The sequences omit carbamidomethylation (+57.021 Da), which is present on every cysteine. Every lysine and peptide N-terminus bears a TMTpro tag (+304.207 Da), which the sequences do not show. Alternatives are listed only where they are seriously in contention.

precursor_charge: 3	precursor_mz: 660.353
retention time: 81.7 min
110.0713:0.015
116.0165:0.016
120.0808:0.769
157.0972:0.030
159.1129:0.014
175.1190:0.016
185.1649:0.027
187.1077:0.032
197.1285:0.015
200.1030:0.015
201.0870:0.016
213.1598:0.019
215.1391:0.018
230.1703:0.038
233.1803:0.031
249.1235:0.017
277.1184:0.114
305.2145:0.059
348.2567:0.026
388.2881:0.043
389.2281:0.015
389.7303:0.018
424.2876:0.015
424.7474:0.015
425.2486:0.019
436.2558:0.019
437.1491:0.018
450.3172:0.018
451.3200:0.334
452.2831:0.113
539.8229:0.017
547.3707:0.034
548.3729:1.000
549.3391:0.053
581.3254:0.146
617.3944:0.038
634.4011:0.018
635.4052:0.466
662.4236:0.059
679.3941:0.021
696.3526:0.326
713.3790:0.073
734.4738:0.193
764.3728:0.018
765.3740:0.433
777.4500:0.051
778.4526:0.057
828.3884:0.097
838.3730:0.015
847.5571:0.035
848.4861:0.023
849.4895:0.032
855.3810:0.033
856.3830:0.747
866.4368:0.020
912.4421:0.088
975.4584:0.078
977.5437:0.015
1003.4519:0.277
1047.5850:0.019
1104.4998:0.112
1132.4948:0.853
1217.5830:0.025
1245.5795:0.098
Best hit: FEDCFEIVSPK (0.99)
Formula: C78[13C]14H141N15[15N]4O26S; Calculated mass: 1978.0367 Da; Cleavages seen: 10 of 10; Protein's organism: Rattus norvegicus
Labelled peaks: [(451.3200, "y1"), (548.3729, "y2"), (635.4052, "y3"), (734.4738, "y4"), (847.5571, "y5"), (452.2831, "b1"), (581.3254, "b2"), (696.3526, "b3"), (856.3830, "b4"), (1003.4519, "b5"), (1132.4948, "b6"), (1245.5795, "b7"), (617.3944, "y3-H2O"), (838.3730, "b4-H2O"), (828.3884, "a4"), (975.4584, "a5"), (1104.4998, "a6"), (1217.5830, "a7"), (159.1129, "int VS-CO"), (185.1649, "int IV-CO"), (187.1077, "int VS"), (213.1598, "int IV"), (249.1235, "int FE-CO"), (277.1184, "int FE"), (437.1491, "int CFE"), (120.0808, "imm. F"), (305.2145, "tag ion")]

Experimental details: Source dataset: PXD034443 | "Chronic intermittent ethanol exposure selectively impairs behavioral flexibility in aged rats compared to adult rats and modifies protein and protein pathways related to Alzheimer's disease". Sample: Rattus norvegicus. Recorded for this sample: material: hippocampus; time: aged (70 weeks old at start); tmt mix: ethanol gavage and water gavage rats; fraction: 1. Protease for the digest: trypsin. What were the spectra measured on? Q Exactive HF.